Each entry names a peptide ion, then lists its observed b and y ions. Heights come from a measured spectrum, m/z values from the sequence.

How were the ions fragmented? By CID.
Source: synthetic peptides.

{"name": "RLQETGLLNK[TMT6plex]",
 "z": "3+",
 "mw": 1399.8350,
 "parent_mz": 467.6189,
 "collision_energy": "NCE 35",
 "masses": [911.531, 798.447, 685.363, 628.341, 622.874, 603.403, 566.332, 527.294, 513.291, 502.303, 490.319, 456.269, 437.782, 399.727, 398.251, 387.258, 376.276, 358.747, 343.185, 302.205, 245.663],
 "heights": [6, 42, 12, 3, 3, 12, 1, 2, 23, 2, 83, 100, 2, 23, 3, 2, 27, 3, 4, 30, 10],
 "ion": ["b8", "b7", "b6", "b5", "y9^2+", "y3", "y8^2+", "b4", "b9^2+", "y7^2+", "y2", "b8^2+", "y6^2+", "b7^2+", "b3", "y5^2+", "y1", "y4^2+", "b6^2+", "y3^2+", "y2^2+"]}

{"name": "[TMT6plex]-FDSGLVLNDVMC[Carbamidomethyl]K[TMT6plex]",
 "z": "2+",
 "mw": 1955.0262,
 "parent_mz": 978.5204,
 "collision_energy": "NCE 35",
 "masses": [1580.765, 1579.802, 1464.775, 1420.734, 1377.743, 1320.722, 1289.694, 1207.638, 1190.625, 1108.569, 1075.599, 995.485, 961.556, 881.442, 848.472, 790.405, 766.415, 749.403, 732.891, 689.375, 667.347, 660.865, 636.319, 579.298, 536.306, 492.266, 377.239, 376.276],
 "heights": [15, 15, 58, 14, 15, 9, 19, 40, 92, 77, 18, 41, 42, 26, 78, 3, 100, 69, 2, 2, 35, 1, 30, 11, 26, 66, 15, 18],
 "ion": ["b12", "y12", "y11", "b11", "y10", "y9", "b10", "y8", "b9", "y7", "b8", "y6", "b7", "y5", "b6", "y12^2+", "y4", "b5", "y11^2+", "y10^2+", "y3", "y9^2+", "b4", "b3", "y2", "b2", "b1", "y1"]}

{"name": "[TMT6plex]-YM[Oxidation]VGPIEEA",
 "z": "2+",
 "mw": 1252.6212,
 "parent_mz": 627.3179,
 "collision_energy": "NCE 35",
 "masses": [1035.538, 906.496, 861.402, 714.367, 696.359, 639.337, 615.298, 558.277, 540.269, 393.234, 348.140, 219.098],
 "heights": [30, 100, 3, 7, 18, 18, 12, 9, 12, 3, 24, 5],
 "ion": ["b7", "b6", "y8", "y7", "b4", "b3", "y6", "y5", "b2", "b1", "y3", "y2"]}

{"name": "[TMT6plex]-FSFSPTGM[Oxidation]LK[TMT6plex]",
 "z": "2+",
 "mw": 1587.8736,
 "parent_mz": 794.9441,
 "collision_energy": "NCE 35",
 "masses": [978.549, 891.517, 698.371, 611.339, 464.271, 377.239, 376.276],
 "heights": [33, 67, 100, 67, 33, 33, 33],
 "ion": ["y7", "y6", "b4", "b3", "b2", "b1", "y1"]}

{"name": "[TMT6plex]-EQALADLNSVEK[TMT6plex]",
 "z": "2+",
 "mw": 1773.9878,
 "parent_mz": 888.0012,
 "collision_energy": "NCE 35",
 "masses": [1416.790, 1399.727, 1288.731, 1270.684, 1217.694, 1171.616, 1104.610, 1084.584, 1033.573, 970.541, 918.546, 857.457, 805.462, 742.430, 691.419, 671.393, 644.869, 604.387, 558.308, 505.318, 487.271, 459.777, 376.276, 359.213],
 "heights": [9, 23, 15, 7, 21, 7, 38, 13, 29, 15, 78, 100, 21, 26, 19, 37, 2, 8, 35, 21, 30, 5, 25, 16],
 "ion": ["y11", "b11", "y10", "b10", "y9", "b9", "y8", "b8", "y7", "b7", "y6", "b6", "y5", "b5", "y4", "b4", "y10^2+", "y3", "b3", "y2", "b2", "y6^2+", "y1", "b1"]}

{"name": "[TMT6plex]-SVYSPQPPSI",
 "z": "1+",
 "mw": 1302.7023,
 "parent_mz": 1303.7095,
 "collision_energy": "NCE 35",
 "masses": [1172.615, 988.530, 891.477, 888.446, 763.419, 725.383, 666.366, 638.351, 579.334, 416.271, 413.239],
 "heights": [11, 4, 100, 1, 1, 5, 35, 11, 14, 5, 10],
 "ion": ["b9", "b7", "b6", "y8", "b5", "y7", "b4", "y6", "b3", "b2", "y4"]}

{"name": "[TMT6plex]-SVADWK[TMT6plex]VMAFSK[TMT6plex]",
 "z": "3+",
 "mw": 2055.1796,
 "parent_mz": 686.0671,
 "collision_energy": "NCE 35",
 "masses": [911.522, 870.500, 840.963, 820.965, 812.454, 797.447, 788.414, 785.447, 727.933, 723.913, 688.394, 681.413, 634.894, 622.874, 610.376, 602.335, 573.340, 487.308, 463.308, 416.271, 376.276, 317.202],
 "heights": [8, 6, 3, 6, 13, 6, 2, 4, 100, 9, 1, 3, 3, 13, 10, 49, 12, 3, 7, 3, 4, 3],
 "ion": ["y6", "y11^2+", "b11^2+", "y10^2+", "y5", "b10^2+", "b5", "y9^2+", "y8^2+", "b9^2+", "b8^2+", "y4", "y7^2+", "b7^2+", "y3", "b4", "b6^2+", "b3", "y2", "b2", "y1", "b1"]}

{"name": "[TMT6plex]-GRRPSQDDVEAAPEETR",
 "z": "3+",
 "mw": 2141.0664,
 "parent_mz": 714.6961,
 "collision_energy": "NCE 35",
 "masses": [1543.687, 1141.591, 1116.517, 1026.564, 1001.490, 984.485, 933.961, 911.537, 902.421, 869.440, 850.398, 804.918, 773.379, 772.347, 756.392, 720.873, 702.342, 696.447, 685.355, 680.305, 631.305, 620.833, 599.394, 571.299, 534.252, 513.786, 456.272, 443.293, 405.209, 300.201, 276.167],
 "heights": [2, 2, 33, 2, 56, 4, 48, 4, 6, 29, 2, 1, 15, 1, 10, 4, 3, 4, 19, 1, 7, 3, 3, 74, 1, 100, 11, 2, 7, 3, 25],
 "ion": ["y14", "b8", "y10", "b7", "y9", "b16^2+", "b15^2+", "b6", "y8", "b14^2+", "y15^2+", "b13^2+", "y7", "y14^2+", "b12^2+", "b11^2+", "y6", "b4", "b10^2+", "y12^2+", "y5", "b9^2+", "b3", "b8^2+", "y4", "b7^2+", "b6^2+", "b2", "y3", "b3^2+", "y2"]}

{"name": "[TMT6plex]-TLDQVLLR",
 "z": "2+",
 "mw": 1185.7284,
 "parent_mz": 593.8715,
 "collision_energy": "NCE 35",
 "masses": [1012.624, 899.540, 856.525, 786.456, 743.441, 687.387, 628.414, 559.329, 500.355, 444.302, 401.287, 331.218, 288.203, 175.119],
 "heights": [25, 29, 14, 30, 11, 14, 100, 94, 5, 5, 7, 6, 2, 9],
 "ion": ["b7", "b6", "y7", "b5", "y6", "b4", "y5", "b3", "y4", "b2", "y3", "b1", "y2", "y1"]}

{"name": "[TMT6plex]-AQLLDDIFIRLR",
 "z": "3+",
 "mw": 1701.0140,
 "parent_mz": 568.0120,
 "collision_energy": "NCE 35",
 "masses": [998.572, 885.488, 770.461, 764.458, 707.916, 704.457, 701.414, 655.434, 637.385, 557.388, 542.350, 524.301, 466.787, 444.304, 429.266, 409.274, 352.732, 301.207, 288.203, 175.119],
 "heights": [2, 35, 25, 5, 11, 3, 2, 3, 1, 2, 9, 1, 41, 1, 4, 100, 2, 1, 2, 2],
 "ion": ["b7", "b6", "b5", "b11^2+", "b10^2+", "y5", "y11^2+", "b4", "y10^2+", "y4", "b3", "y8^2+", "y7^2+", "y3", "b2", "y6^2+", "y5^2+", "b1", "y2", "y1"]}

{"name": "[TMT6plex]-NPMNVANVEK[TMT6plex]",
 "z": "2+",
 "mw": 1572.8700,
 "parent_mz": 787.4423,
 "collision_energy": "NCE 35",
 "masses": [1230.671, 1198.609, 1133.619, 1069.566, 1002.578, 970.498, 888.535, 856.455, 789.467, 718.430, 686.349, 615.839, 604.387, 572.306, 567.313, 505.318, 501.793, 441.266, 376.276, 344.213],
 "heights": [100, 31, 5, 22, 22, 27, 19, 23, 2, 34, 55, 11, 22, 19, 2, 45, 2, 8, 61, 73],
 "ion": ["y9", "b9", "y8", "b8", "y7", "b7", "y6", "b6", "y5", "y4", "b4", "y9^2+", "y3", "b3", "y8^2+", "y2", "y7^2+", "b2", "y1", "b1"]}

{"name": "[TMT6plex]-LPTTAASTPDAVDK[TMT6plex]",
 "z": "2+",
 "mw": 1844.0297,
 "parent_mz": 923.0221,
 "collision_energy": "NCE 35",
 "masses": [1502.790, 1469.769, 1405.737, 1354.742, 1304.690, 1255.673, 1203.642, 1184.636, 1132.605, 1061.568, 974.536, 972.556, 873.488, 871.509, 784.477, 776.435, 751.899, 713.440, 661.408, 642.402, 590.371, 541.355, 491.303, 440.307, 376.276, 343.254],
 "heights": [100, 46, 3, 9, 7, 7, 20, 53, 34, 41, 23, 32, 92, 24, 29, 4, 14, 27, 90, 12, 5, 7, 20, 2, 70, 51],
 "ion": ["y13", "b13", "y12", "b12", "y11", "b11", "y10", "b10", "y9", "y8", "y7", "b8", "y6", "b7", "b6", "y5", "y13^2+", "b5", "y4", "b4", "y3", "b3", "y2", "b2", "y1", "b1"]}